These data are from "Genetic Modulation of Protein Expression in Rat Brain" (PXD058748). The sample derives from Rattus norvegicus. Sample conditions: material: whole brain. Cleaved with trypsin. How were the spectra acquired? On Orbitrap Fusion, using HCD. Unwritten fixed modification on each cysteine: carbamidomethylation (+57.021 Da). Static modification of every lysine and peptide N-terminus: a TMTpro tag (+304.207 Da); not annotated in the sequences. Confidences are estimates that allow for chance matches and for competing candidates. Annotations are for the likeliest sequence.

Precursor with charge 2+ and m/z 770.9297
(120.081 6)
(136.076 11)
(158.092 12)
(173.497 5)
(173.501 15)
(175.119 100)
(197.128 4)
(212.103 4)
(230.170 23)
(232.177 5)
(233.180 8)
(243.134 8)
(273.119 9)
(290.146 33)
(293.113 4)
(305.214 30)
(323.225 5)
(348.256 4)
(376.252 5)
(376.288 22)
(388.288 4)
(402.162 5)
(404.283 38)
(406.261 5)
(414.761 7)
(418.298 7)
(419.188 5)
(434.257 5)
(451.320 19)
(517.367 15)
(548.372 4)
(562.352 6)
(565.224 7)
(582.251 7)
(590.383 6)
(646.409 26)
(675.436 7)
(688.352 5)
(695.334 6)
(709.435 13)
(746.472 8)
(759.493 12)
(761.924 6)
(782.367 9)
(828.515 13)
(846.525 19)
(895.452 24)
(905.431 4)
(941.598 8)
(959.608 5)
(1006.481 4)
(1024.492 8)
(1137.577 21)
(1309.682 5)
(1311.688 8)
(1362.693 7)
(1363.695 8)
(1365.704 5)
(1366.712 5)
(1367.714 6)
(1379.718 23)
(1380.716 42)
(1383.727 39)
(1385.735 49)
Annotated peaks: 175.119 = y1 +R, 290.146 = y2 +D, 419.188 = y3 +E, 582.251 = y4 +Y, 695.334 = y5 +I, 782.367 = y6 +S, 895.452 = y7 +I, 1024.492 = y8 +E, 1137.577 = y9 +I, 404.283 = b1 +V, 517.367 = b2 +I, 646.409 = b3 +E, 759.493 = b4 +I, 846.525 = b5 +S, 959.608 = b6 +I, 158.092 = y1-NH3, 273.119 = y2-NH3, 402.162 = y3-NH3, 565.224 = y4-NH3, 1006.481 = y8-H2O, 828.515 = b5-H2O, 941.598 = b6-H2O, 376.288 = a1, 761.924 = p-H2O(2+), 243.134 = IE internal, 293.113 = YE internal, 136.076 = immonium Y, 305.214 = cleaved tag
Proposed sequence: VIEISIYEDR - 99%
Precursor mass error: -1.3 ppm | Cleavages seen: 9 of 9 | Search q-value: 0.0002 | Protein match: Golgin A7 family, member B (Golga7b, A0ABK0LAJ0)